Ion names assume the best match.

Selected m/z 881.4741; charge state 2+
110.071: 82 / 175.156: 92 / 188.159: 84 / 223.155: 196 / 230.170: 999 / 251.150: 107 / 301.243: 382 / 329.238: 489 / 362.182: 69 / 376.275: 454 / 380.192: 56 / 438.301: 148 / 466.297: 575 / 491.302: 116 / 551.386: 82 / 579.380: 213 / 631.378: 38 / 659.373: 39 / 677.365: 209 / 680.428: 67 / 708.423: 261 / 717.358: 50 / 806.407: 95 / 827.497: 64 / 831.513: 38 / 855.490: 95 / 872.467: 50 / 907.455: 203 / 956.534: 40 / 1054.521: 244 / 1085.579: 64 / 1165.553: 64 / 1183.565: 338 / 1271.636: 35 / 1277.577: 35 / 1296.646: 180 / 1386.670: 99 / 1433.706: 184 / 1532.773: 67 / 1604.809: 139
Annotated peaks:
* 110.071 = Imm-H
* 223.155 = HI-CO internal
* 230.170 = intact tag
* 251.150 = HI internal
* 301.243 = a1
* 329.238 = b1
* 362.182 = HIE-H2O internal
* 376.275 = y1
* 380.192 = HIE internal
* 438.301 = a2
* 466.297 = b2
* 491.302 = y2
* 551.386 = a3
* 579.380 = b3
* 677.365 = y4
* 680.428 = a4
* 708.423 = b4
* 717.358 = y10(2+)
* 806.407 = y5
* 827.497 = a5
* 855.490 = b5
* 872.467 = p-H2O(2+)
* 907.455 = y6
* 956.534 = b6
* 1054.521 = y7
* 1085.579 = b7
* 1165.553 = y8-H2O
* 1183.565 = y8
* 1271.636 = b9
* 1296.646 = y9
* 1386.670 = b10
* 1433.706 = y10
ID: (+229.16)-VHIEFTEGEDK(+229.16) (confident)
Calculated monoisotopic mass: 1760.9351 Da
Explained intensity: 92%
Bond coverage: 9 of 10
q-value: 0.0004
Protein's organism: Mus musculus
Neutral mass: 1760.934 Da

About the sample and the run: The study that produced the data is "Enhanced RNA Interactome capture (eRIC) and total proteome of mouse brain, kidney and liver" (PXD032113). organism=Mus musculus. Conditions of this sample: strain: C57BL/6J; genotype: wild type. Cleaved with trypsin. MS/MS acquired on Orbitrap Fusion Lumos.